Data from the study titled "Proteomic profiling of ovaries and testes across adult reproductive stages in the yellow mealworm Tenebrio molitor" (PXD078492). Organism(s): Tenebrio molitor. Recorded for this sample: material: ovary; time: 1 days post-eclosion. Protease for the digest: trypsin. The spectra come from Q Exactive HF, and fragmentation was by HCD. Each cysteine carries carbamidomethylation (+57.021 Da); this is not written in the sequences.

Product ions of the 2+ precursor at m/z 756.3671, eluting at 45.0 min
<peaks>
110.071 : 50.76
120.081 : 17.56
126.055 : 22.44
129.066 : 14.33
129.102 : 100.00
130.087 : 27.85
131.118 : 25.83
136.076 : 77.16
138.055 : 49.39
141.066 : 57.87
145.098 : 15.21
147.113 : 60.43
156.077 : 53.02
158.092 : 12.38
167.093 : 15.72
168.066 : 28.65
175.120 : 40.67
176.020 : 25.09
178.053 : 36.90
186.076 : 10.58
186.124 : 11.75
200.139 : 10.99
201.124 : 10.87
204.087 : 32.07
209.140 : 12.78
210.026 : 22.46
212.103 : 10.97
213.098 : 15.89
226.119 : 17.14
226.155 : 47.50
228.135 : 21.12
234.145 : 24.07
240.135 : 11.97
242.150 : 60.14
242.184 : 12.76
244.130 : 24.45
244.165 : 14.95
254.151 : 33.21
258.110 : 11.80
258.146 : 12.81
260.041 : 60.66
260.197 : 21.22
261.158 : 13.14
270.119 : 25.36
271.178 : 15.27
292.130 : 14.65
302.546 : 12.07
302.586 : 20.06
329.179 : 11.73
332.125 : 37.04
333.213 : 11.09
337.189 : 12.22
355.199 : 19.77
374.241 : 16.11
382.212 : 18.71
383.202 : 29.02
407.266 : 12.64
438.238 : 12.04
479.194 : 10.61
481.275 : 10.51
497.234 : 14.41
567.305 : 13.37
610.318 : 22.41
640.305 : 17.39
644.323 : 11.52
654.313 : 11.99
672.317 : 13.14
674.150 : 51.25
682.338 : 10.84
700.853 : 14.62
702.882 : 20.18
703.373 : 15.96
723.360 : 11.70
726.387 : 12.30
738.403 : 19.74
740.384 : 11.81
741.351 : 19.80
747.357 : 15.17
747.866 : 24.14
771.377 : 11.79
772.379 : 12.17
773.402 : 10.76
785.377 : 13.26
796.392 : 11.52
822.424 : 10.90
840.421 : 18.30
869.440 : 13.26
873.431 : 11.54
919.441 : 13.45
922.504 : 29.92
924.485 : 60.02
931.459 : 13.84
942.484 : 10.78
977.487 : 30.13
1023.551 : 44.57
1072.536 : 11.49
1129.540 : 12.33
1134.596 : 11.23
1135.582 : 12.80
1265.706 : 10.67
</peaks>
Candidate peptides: {"SGVYQHVTGAELGGH": 0.99}
Formula: C65H98N20O22
Share of listed intensity explained: 23%
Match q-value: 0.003
Precursor neutral mass: 1510.720 Da
Order taken from the database: S1-V3, Y4-Q5, G9-E11
Peak annotations:
- H immonium, 110.071
- Y immonium, 136.076
- y1, 156.077
- y2, 213.098
- b3-H2O, 226.119
- int(LGG), 228.135
- int(VTG-H2O), 240.135
- b3, 244.130
- int(GAE), 258.110
- int(VTG), 258.146
- y3, 270.119
- y4, 383.202
- y7, 640.305
- b6, 672.317
- y8, 741.351
- precursor-H2O²⁺, 747.357
- precursor-NH3²⁺, 747.866
- b7, 771.377
- y9-H2O, 822.424
- y9, 840.421
- y10, 977.487
- b11, 1129.540